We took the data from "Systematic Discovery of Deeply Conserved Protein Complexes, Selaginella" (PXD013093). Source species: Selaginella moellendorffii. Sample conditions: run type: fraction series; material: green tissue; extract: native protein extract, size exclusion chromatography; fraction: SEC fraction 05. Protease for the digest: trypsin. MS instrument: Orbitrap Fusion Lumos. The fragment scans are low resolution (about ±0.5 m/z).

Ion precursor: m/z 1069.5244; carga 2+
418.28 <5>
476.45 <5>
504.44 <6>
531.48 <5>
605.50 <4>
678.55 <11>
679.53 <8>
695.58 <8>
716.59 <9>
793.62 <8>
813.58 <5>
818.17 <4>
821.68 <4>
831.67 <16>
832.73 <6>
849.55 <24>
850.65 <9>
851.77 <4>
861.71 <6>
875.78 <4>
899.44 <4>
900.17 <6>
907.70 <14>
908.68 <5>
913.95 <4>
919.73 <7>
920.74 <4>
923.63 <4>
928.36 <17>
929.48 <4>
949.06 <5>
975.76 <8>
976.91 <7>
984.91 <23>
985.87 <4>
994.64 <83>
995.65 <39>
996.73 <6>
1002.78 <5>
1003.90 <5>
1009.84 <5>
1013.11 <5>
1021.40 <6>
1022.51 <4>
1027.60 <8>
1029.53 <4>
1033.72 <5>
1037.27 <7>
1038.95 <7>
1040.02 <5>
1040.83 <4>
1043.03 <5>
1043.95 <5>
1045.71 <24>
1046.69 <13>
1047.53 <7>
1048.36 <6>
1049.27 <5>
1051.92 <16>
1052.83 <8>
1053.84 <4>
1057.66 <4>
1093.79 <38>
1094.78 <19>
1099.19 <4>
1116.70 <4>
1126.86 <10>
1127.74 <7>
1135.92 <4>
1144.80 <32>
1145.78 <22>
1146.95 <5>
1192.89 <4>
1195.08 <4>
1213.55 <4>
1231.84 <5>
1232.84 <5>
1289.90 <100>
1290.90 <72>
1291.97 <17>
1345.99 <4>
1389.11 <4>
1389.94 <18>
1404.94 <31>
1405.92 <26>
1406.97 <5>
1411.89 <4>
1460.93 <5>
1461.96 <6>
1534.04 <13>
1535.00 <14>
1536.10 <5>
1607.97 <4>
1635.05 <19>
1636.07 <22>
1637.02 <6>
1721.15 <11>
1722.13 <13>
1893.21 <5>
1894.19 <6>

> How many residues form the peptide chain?
The peptide has 20 residues.

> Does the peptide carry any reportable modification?
No, nothing to report.

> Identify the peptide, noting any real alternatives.
GILGYTEDPVVSNDFIGDAR
Conf.: 99%

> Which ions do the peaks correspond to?
476.45 a5 | 504.44 b5 | 531.48 y5 | 605.50 b6 | 678.55 y6 | 716.59 b7-H2O | 793.62 y7 | 818.17 y15²⁺ | 821.68 a8 | 831.67 b8-H2O | 832.73 b8-H2O 13C | 849.55 b8 | 850.65 b8 13C | 907.70 y8 | 908.68 y8 13C | 928.36 y17²⁺ | 975.76 y18-H2O²⁺ | 984.91 y18²⁺ | 994.64 y9 | 995.65 y9 13C | 1045.71 b10 | 1046.69 b10 13C | 1093.79 y10 | 1094.78 y10 13C | 1126.86 b11-H2O | 1127.74 b11-H2O 13C | 1144.80 b11 | 1145.78 b11 13C | 1192.89 y11 | 1231.84 b12 | 1289.90 y12 | 1290.90 y12 13C | 1345.99 b13 | 1404.94 y13 | 1405.92 y13 13C | 1460.93 b14 | 1461.96 b14 13C | 1534.04 y14 | 1535.00 y14 13C | 1607.97 b15 | 1635.05 y15 | 1636.07 y15 13C | 1721.15 b16 | 1722.13 b16 13C | 1893.21 b18 | 1894.19 b18 13C

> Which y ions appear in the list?
y5, y6, y7, y8, y9, y10, y11, y12, y13, y14, y15, y17 and y18.

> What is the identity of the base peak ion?
The peak at m/z 1289.90 comes from y12, that is, the last 12 residues (PVVSNDFIGDAR), charge 1+.

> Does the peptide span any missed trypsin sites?
No site was missed.